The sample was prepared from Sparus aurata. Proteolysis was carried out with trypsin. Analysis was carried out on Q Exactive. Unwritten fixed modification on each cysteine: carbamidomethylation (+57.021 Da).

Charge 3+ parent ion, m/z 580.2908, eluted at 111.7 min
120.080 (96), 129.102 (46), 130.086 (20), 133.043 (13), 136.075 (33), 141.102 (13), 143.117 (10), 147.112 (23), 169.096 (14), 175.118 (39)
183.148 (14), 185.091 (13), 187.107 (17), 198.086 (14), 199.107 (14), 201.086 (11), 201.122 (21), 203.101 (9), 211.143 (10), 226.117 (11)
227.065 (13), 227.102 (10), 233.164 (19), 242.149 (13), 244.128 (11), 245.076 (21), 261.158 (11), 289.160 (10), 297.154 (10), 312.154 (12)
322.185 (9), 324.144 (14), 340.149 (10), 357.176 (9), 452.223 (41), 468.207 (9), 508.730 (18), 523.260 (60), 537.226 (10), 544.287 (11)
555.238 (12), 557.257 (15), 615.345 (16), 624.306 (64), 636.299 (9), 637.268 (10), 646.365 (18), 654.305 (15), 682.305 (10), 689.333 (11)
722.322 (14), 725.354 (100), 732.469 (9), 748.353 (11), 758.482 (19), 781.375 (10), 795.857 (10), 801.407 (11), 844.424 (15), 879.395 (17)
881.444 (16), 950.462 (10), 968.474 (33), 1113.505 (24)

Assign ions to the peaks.
175.12 [y1]; 289.16 [y2]; 452.22 [y3]; 523.26 [y4]; 624.31 [y5]; 725.35 [y6]; 881.44 [y8]; 968.47 [y9]; 245.08 [b2]; 950.46 [y9-18]; 227.07 [b2-18]; 340.15 [b3-18]; 468.21 [b4-18]; 555.24 [b5-18]; 654.31 [b6-18]; 226.12 [internal VSG-18]; 244.13 [internal VSG]; 357.18 [internal DIQ]; 136.08 [Imm-Y]

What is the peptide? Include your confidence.
EDIQSVVSGVTTAYNR (secure)

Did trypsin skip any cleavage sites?
No.

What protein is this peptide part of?
IQ motif containing GTPase activating protein 1 (IQGAP1, A0A671W2W0), residues 816 to 831.

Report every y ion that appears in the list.
y1, y2, y3, y4, y5, y6, y8 and y9.

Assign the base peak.
The peak at m/z 725.354 comes from y6, that is, the last 6 residues (TTAYNR), charge 1+.